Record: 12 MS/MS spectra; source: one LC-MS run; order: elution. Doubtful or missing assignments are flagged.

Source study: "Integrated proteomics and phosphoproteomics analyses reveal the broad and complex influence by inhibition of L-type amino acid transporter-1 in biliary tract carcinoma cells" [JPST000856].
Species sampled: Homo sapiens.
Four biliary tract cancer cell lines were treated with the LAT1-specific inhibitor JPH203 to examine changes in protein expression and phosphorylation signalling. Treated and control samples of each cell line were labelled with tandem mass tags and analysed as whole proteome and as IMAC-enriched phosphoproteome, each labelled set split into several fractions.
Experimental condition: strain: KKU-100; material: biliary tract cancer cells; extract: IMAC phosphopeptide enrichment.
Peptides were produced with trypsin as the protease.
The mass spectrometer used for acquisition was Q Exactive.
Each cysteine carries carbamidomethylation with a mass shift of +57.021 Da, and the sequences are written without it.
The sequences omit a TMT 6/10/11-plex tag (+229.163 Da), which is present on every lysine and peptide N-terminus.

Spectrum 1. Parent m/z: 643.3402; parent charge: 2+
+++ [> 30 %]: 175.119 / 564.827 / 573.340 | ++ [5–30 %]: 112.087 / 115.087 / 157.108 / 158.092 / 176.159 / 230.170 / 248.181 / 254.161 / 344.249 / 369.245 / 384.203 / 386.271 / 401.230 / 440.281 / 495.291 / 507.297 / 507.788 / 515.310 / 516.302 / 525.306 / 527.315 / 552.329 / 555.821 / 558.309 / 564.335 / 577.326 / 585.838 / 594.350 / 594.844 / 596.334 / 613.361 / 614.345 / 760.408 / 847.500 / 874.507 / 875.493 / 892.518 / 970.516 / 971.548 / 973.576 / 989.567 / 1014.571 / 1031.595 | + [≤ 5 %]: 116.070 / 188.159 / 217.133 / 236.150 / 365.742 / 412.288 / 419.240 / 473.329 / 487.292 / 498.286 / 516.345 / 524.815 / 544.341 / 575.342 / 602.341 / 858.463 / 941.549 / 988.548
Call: RASS[Phospho]PFRR, probability 0.98
Share of listed intensity explained: 26% | Bonds covered: 4 of 7 | Organism: Homo sapiens | Order not fixed by the main ion series: A2-S3, P5-R7
Matched peaks: 175.119 -> y1, 613.361 -> b4-H3PO4, 112.087 -> R-NH3 immonium, 386.271 -> b1, 230.170 -> cleaved tag, 594.350 -> precursor-H3PO4²⁺, 558.309 -> y4-NH3, 158.092 -> y1-NH3, 440.281 -> b2-NH3, 507.297 -> b7-H3PO4²⁺, 157.108 -> y1-H2O, 527.315 -> b3-NH3, 401.230 -> int(PFR), 544.341 -> b3, 575.342 -> y4, 516.345 -> a3

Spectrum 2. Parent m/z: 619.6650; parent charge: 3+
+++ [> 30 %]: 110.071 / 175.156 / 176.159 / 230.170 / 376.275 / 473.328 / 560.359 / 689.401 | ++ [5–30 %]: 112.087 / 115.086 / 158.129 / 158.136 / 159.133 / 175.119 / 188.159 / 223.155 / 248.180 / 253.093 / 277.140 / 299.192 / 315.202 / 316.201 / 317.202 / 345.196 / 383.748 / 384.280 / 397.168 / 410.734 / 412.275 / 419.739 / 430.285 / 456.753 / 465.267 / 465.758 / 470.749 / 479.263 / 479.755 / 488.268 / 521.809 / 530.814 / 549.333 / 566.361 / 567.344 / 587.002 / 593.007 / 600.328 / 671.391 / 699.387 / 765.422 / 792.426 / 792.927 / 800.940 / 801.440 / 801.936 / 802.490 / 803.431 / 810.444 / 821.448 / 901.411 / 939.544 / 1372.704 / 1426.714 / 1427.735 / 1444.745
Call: S[Phospho]IHRDHIESPK, probability 0.99
Share of listed intensity explained: 47% | Bonds covered: 7 of 10 | Organism: Homo sapiens | Order not fixed by the main ion series: I2-D5
Matched peaks: 230.170 -> cleaved tag, 473.328 -> y2, 110.071 -> H immonium, 689.401 -> y4, 560.359 -> y3, 376.275 -> y1, 587.002 -> precursor-H3PO4³⁺, 671.391 -> y4-H2O, 939.544 -> y6, 412.275 -> b2-H3PO4, 802.490 -> y5, 410.734 -> b5-H3PO4²⁺, 112.087 -> R-NH3 immonium, 479.263 -> b6-H3PO4²⁺, 600.328 -> b8-H3PO4²⁺, 549.333 -> b3-H3PO4, 397.168 -> b1, 901.411 -> b5-NH3

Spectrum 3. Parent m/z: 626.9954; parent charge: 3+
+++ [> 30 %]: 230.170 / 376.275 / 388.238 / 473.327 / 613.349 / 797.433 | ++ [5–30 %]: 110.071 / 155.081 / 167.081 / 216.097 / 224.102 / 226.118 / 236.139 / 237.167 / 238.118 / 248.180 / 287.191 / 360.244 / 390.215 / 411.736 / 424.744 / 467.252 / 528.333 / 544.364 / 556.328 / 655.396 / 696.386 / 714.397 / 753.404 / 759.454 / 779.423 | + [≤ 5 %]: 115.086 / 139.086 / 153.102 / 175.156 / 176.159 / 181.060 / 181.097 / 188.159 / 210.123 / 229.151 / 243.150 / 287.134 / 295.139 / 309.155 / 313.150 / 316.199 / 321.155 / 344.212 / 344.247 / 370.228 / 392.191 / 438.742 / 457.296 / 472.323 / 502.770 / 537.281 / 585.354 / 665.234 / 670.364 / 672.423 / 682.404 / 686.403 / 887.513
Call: GTPAGTT[Phospho]PGASQAPK, probability 0.98
Share of listed intensity explained: 70% | Bonds covered: 11 of 14 | Organism: Homo sapiens | Order not fixed by the main ion series: P3-A4, T7-P8, G9-A10
Matched peaks: 473.327 -> y2, 230.170 -> cleaved tag, 376.275 -> y1, 613.349 -> b5, 797.433 -> b7-H3PO4, 388.238 -> b2, 556.328 -> b4, 544.364 -> y3, 155.081 -> int(PG), 528.333 -> a4, 360.244 -> a2, 216.097 -> int(SQ), 226.118 -> int(PAG), 759.454 -> y5, 696.386 -> b6-H2O, 237.167 -> y2²⁺, 287.191 -> b1, 655.396 -> y4-NH3, 714.397 -> b6, 585.354 -> a5, 686.403 -> a6, 672.423 -> y4, 370.228 -> b2-H2O, 887.513 -> y7, 287.134 -> int(ASQ), 457.296 -> a3, 313.150 -> int(PGAS)

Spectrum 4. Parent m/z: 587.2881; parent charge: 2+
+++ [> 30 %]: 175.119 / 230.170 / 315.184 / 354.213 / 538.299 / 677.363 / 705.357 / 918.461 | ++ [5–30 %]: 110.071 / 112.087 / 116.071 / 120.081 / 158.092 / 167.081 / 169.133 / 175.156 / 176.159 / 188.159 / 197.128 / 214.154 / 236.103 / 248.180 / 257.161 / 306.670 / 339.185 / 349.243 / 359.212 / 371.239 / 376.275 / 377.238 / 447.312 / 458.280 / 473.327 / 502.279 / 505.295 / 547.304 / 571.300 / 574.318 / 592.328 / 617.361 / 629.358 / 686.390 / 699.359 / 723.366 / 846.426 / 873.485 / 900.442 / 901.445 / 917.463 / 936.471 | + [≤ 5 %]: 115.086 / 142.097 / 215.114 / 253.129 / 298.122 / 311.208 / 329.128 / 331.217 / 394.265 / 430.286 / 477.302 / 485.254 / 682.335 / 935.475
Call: FQS[Phospho]MPVR, probability 0.99
Share of listed intensity explained: 48% | Bonds covered: 5 of 6 | Organism: Homo sapiens | Order not fixed by the main ion series: P5-V6
Matched peaks: 230.170 -> cleaved tag, 175.119 -> y1, 705.357 -> b4-H3PO4, 538.299 -> precursor-H3PO4²⁺, 354.213 -> y3-NH3, 574.318 -> b3-H3PO4, 377.238 -> b1, 505.295 -> b2, 371.239 -> y3, 349.243 -> a1, 158.092 -> y1-NH3, 699.359 -> y6-H3PO4, 120.081 -> F immonium, 502.279 -> y4, 112.087 -> R-NH3 immonium, 257.161 -> y2-NH3, 571.300 -> y5-H3PO4, 477.302 -> a2, 485.254 -> y4-NH3

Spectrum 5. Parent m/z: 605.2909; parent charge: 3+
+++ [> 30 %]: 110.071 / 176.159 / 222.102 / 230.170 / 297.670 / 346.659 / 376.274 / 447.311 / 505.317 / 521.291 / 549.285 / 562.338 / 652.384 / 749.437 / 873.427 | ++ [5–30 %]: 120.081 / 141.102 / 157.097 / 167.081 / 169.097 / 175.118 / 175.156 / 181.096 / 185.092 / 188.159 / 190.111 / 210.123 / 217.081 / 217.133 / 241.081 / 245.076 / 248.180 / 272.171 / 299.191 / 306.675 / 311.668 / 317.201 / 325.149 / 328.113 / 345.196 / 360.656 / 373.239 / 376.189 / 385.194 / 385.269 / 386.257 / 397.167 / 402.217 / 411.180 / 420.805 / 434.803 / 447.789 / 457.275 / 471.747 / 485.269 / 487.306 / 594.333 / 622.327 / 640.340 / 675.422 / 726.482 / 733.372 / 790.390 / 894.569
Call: S[Phospho]WHEESPFEK, probability 0.98
Share of listed intensity explained: 33% | Bonds covered: 6 of 9 | Organism: Homo sapiens | Order not fixed by the main ion series: W2-H3, E4-S6
Matched peaks: 230.170 -> cleaved tag, 376.274 -> y1, 652.384 -> y3, 505.317 -> y2, 110.071 -> H immonium, 749.437 -> y4, 485.269 -> b2-H3PO4, 120.081 -> F immonium, 622.327 -> b3-H3PO4, 311.668 -> b3-H3PO4²⁺, 360.656 -> b3²⁺, 376.189 -> b4-H3PO4²⁺, 397.167 -> b1, 487.306 -> y2-H2O

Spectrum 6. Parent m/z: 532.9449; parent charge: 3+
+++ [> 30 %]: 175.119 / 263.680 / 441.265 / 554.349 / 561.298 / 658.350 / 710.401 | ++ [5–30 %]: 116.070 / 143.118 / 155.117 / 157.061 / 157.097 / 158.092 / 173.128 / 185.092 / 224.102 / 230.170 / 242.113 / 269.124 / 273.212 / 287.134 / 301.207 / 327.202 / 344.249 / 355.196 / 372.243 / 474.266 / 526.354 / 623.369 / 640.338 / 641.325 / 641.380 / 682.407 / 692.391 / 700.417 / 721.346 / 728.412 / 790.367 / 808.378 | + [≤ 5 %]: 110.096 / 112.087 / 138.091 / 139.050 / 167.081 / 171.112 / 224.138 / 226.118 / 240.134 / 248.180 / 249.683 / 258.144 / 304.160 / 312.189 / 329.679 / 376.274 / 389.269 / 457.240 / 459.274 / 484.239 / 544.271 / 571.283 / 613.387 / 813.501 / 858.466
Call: AAS[Phospho]LSSIPSGIER, probability 0.98
Share of listed intensity explained: 68% | Bonds covered: 8 of 12 | Organism: Homo sapiens | Order not fixed by the main ion series: S3-S5, S6-I7, G10-I11
Matched peaks: 658.350 -> y6, 441.265 -> b3-H3PO4, 561.298 -> y5, 554.349 -> b4-H3PO4, 175.119 -> y1, 372.243 -> b2, 301.207 -> b1, 641.380 -> b5-H3PO4, 230.170 -> cleaved tag, 242.113 -> int(PSG), 728.412 -> b6-H3PO4, 474.266 -> y4, 224.102 -> int(PSG-H2O), 157.097 -> int(PS-CO), 287.134 -> y2-NH3, 641.325 -> y6-NH3, 344.249 -> a2, 273.212 -> a1, 185.092 -> int(PS), 721.346 -> b5-H2O, 640.338 -> y6-H2O, 355.196 -> int(IPSG), 158.092 -> y1-NH3, 143.118 -> int(GI-CO), 808.378 -> b6-H2O, 858.466 -> y8, 329.679 -> y6²⁺, 167.081 -> int(PS-H2O), 457.240 -> y4-NH3, 258.144 -> int(SGI), 240.134 -> int(SGI-H2O), 112.087 -> R-NH3 immonium, 304.160 -> y2, 544.271 -> y5-NH3, 484.239 -> int(PSGIE), 171.112 -> int(GI)

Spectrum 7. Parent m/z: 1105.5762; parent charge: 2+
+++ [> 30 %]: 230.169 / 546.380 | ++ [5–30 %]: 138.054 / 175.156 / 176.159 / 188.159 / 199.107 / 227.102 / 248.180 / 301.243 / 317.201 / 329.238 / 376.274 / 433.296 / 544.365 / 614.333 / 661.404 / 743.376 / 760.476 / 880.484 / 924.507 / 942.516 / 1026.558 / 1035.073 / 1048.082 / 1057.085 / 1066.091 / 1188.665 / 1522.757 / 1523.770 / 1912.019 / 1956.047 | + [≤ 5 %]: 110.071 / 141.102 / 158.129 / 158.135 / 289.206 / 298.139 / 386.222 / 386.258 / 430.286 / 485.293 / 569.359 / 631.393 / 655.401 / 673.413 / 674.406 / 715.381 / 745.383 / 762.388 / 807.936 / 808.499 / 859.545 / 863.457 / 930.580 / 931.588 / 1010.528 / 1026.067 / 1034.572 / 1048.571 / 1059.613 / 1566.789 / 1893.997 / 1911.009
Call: VTS[Phospho]RGPDEEAVVDLGK, probability 0.95
Share of listed intensity explained: 47% | Bonds covered: 11 of 15 | Organism: Homo sapiens | Order not fixed by the main ion series: S3-D7
Matched peaks: 230.169 -> cleaved tag, 546.380 -> y3, 433.296 -> y2, 376.274 -> y1, 329.238 -> b1, 301.243 -> a1, 661.404 -> y4, 924.507 -> b7-H3PO4, 760.476 -> y5, 1188.665 -> y9, 1566.789 -> b13-H3PO4, 430.286 -> b2, 655.401 -> b4-H3PO4, 1059.613 -> y8, 930.580 -> y7, 859.545 -> y6

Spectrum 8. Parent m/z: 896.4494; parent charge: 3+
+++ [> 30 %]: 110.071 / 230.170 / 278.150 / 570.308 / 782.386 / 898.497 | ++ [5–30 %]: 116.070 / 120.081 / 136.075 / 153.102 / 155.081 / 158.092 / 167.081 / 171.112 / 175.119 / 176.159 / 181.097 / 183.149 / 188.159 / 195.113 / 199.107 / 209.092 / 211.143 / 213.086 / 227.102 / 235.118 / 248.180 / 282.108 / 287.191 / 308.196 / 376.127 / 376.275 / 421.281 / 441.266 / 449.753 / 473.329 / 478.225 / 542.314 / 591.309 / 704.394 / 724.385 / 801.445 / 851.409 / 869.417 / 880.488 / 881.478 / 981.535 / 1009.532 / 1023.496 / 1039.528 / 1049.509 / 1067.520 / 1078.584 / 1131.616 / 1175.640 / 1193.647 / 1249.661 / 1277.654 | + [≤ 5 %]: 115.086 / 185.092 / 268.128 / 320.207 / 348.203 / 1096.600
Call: GPGEPDSPTPLHPPT[Phospho]PPILSTDR, probability 0.95
Share of listed intensity explained: 81% | Bonds covered: 13 of 22 | Organism: Homo sapiens | Order not fixed by the main ion series: P2-G3, P5-D6, P8-T9, P10-L11, H12-T15, S20-D22
Matched peaks: 110.071 -> H immonium, 898.497 -> y8, 570.308 -> b4, 230.170 -> cleaved tag, 782.386 -> b6, 175.119 -> y1, 869.417 -> b7, 181.097 -> int(PT-H2O), 801.445 -> y7, 1067.520 -> b9, 183.149 -> int(PL-CO), 1277.654 -> b11, 287.191 -> b1, 881.478 -> y8-NH3, 376.127 -> int(PPT[Phospho]), 542.314 -> a4, 1249.661 -> a11, 1049.509 -> b9-H2O, 441.266 -> b3, 167.081 -> int(SP-H2O), 421.281 -> int(PPIL), 1175.640 -> y11-H3PO4, 1078.584 -> y10-H3PO4, 199.107 -> int(PT), 591.309 -> y5, 880.488 -> y8-H2O, 235.118 -> int(HP), 308.196 -> int(PPI), 211.143 -> int(PL), 851.409 -> b7-H2O, 478.225 -> y4, 171.112 -> int(PT-CO), 213.086 -> int(PD), 227.102 -> int(EP), 704.394 -> y6, 981.535 -> y9-H3PO4, 195.113 -> int(PP), 1039.528 -> a9, 449.753 -> y8²⁺, 158.092 -> y1-NH3, 209.092 -> int(EP-H2O), 155.081 -> int(PG), 185.092 -> int(SP), 348.203 -> int(PLH)

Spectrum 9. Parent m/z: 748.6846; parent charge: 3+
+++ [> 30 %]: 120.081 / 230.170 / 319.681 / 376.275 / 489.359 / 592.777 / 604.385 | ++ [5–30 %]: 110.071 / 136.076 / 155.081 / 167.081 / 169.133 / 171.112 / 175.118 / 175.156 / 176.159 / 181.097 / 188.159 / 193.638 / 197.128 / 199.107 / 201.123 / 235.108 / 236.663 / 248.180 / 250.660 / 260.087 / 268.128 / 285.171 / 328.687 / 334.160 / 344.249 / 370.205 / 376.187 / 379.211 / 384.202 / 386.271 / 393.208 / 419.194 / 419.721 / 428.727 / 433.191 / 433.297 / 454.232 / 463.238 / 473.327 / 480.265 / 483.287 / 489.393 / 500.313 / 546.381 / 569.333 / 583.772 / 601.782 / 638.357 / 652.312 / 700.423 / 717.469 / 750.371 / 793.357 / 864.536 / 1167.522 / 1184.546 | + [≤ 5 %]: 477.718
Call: RNS[Phospho]SEAS[Phospho]SGDFLDLK, probability 0.55; else RNS[Phospho]SEASS[Phospho]GDFLDLK, probability 0.40
Organism: Homo sapiens
Matched peaks for the first candidate: 230.170 -> cleaved tag, 489.359 -> y2, 376.275 -> y1, 604.385 -> y3, 120.081 -> F immonium, 717.469 -> y4, 285.171 -> b3-H3PO4²⁺, 433.191 -> b5-H2O²⁺, 569.333 -> b3-H3PO4, 864.536 -> y5, 250.660 -> b2²⁺, 328.687 -> b4-H3PO4²⁺, 334.160 -> b3²⁺, 393.208 -> b5-H3PO4²⁺, 193.638 -> b1²⁺, 483.287 -> b2-NH3, 428.727 -> b6-H3PO4²⁺, 500.313 -> b2, 260.087 -> int(SGD), 386.271 -> b1, 376.187 -> int(DFL), 477.718 -> b6²⁺

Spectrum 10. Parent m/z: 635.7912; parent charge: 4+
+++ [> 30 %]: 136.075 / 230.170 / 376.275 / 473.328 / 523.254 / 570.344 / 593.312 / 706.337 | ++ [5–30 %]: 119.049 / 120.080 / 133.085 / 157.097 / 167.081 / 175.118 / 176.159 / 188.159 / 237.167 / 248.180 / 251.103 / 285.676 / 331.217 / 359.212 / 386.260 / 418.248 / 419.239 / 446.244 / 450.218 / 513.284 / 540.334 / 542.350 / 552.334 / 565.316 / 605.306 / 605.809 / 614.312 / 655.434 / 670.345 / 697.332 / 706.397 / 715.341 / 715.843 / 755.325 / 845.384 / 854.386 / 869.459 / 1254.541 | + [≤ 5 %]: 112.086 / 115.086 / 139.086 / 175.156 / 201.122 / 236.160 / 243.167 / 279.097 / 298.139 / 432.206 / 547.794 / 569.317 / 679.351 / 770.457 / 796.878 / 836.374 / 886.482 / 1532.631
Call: ESFLYRS[Phospho]DSDYDLS[Phospho]PK, probability 0.80; else ESFLYRSDS[Phospho]DYDLS[Phospho]PK, probability 0.20
Matched peaks for the first candidate: 376.275 -> y1, 136.075 -> Y immonium, 230.170 -> cleaved tag, 473.328 -> y2, 706.337 -> b10-H3PO4²⁺, 593.312 -> b3, 706.397 -> b4, 237.167 -> y2²⁺, 446.244 -> b2, 120.080 -> F immonium, 359.212 -> b1, 845.384 -> b12-H3PO4²⁺, 655.434 -> y4-H3PO4, 605.809 -> b8-H3PO4²⁺+i, 565.316 -> a3, 869.459 -> b5, 605.306 -> b8-H3PO4²⁺, 542.350 -> y3-H3PO4, 331.217 -> a1, 513.284 -> b6²⁺, 755.325 -> b10²⁺, 251.103 -> int(DY-CO), 418.248 -> a2, 770.457 -> y5-H3PO4, 112.086 -> R-NH3 immonium, 547.794 -> b7-H3PO4²⁺, 279.097 -> int(DY)

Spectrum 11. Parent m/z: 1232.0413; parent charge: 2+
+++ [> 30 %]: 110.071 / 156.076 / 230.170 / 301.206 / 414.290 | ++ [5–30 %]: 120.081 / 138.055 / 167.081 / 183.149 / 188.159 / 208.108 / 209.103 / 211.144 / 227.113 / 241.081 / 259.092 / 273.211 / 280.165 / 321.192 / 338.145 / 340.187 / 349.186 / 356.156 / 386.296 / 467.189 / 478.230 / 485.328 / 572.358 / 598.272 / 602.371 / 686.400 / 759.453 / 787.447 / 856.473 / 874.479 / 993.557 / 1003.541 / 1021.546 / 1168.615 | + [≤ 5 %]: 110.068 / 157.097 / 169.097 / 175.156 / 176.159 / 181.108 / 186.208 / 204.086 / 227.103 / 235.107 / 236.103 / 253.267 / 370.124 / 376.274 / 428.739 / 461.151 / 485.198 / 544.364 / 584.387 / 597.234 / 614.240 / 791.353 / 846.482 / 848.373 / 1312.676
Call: ALASNTSFFSGCS[Phospho]PIEEEAH, probability 0.95; else ALASNTSFFS[Phospho]GCSPIEEEAH, probability 0.05
Share of listed intensity explained: 80% | Bonds covered: 15 of 19 | Order not fixed by the main ion series: S10-G11, C12-I15
Matched peaks for the first candidate: 156.076 -> y1, 110.071 -> H immonium, 230.170 -> cleaved tag, 301.206 -> b1, 414.290 -> b2, 227.113 -> y2, 485.328 -> b3, 273.211 -> a1, 120.081 -> F immonium, 787.447 -> b6, 874.479 -> b7, 686.400 -> b5, 572.358 -> b4, 183.149 -> int(PI-CO), 1003.541 -> b8-H2O, 209.103 -> y2-H2O, 356.156 -> y3, 1021.546 -> b8, 338.145 -> y3-H2O, 856.473 -> b7-H2O, 386.296 -> a2, 1168.615 -> b9, 211.144 -> int(PI), 259.092 -> int(EE), 340.187 -> int(PIE), 759.453 -> a6, 993.557 -> a8, 241.081 -> int(EE-H2O), 467.189 -> y4-H2O, 598.272 -> int(PIEEE), 846.482 -> a7, 614.240 -> y5, 1312.676 -> b11, 485.198 -> y4, 544.364 -> a4, 235.107 -> int(SF)

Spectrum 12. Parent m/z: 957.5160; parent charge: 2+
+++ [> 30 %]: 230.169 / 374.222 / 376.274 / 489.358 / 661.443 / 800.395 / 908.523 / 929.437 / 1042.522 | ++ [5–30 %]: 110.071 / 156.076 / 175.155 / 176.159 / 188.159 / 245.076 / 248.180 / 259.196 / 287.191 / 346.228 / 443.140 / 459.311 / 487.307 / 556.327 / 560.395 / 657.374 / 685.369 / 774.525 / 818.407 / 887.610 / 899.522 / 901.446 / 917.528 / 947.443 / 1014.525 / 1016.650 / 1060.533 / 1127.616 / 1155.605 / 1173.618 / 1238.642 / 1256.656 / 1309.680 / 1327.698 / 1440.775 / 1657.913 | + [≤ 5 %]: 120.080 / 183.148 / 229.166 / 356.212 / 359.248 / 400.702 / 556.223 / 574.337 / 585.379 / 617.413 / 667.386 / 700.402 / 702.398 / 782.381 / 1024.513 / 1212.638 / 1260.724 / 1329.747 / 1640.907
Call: GSIS[Phospho]EDELITAIK, probability 0.99
Share of listed intensity explained: 75% | Bonds covered: 11 of 12 | Organism: Homo sapiens | Order not fixed by the main ion series: E5-D6
Matched peaks: 230.169 -> cleaved tag, 376.274 -> y1, 800.395 -> b6-H3PO4, 929.437 -> b7-H3PO4, 374.222 -> b2, 908.523 -> precursor-H3PO4²⁺, 661.443 -> y4, 1042.522 -> b8-H3PO4, 489.358 -> y2, 560.395 -> y3, 556.327 -> b4-H3PO4, 459.311 -> a3, 346.228 -> a2, 287.191 -> b1, 774.525 -> y5, 1155.605 -> b9-H3PO4, 487.307 -> b3, 1256.656 -> b10-H3PO4, 685.369 -> b5-H3PO4, 1327.698 -> b11-H3PO4, 1016.650 -> y7, 887.610 -> y6, 259.196 -> a1, 245.076 -> int(ED), 1440.775 -> b12-H3PO4, 356.212 -> b2-H2O, 1329.747 -> y10-H3PO4, 359.248 -> y1-NH3, 1260.724 -> y9